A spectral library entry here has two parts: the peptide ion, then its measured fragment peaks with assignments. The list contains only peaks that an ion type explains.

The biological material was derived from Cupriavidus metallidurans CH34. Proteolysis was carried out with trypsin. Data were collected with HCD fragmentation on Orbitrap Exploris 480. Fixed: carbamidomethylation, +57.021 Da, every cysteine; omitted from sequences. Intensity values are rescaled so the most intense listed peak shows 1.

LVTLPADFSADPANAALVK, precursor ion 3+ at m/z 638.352
185.165	0.951 "a2"
213.159	0.652 "b2"
246.182	0.158 "y2"
257.124	0.182 "internal ANA"
274.104	0.113 "internal SAD"
283.140	0.226 "internal PAN"
284.124	0.941 "internal PAD"
296.197	0.514 "b3-H2O"
314.207	0.429 "b3"
354.177	0.203 "internal PANA"
359.265	0.122 "y3"
392.240	0.500 "y8++"
409.282	0.174 "b4-H2O"
425.215	0.228 "internal PANAA"
430.303	0.157 "y4"
431.191	0.166 "internal PADF"
538.301	0.258 "internal PANAAL"
615.388	0.301 "y6"
686.419	0.272 "y7"
783.472	1.000 "y8"
898.500	0.302 "y9"
969.537	0.142 "y10"
1056.573	0.176 "y11"
Est. probability: 0.99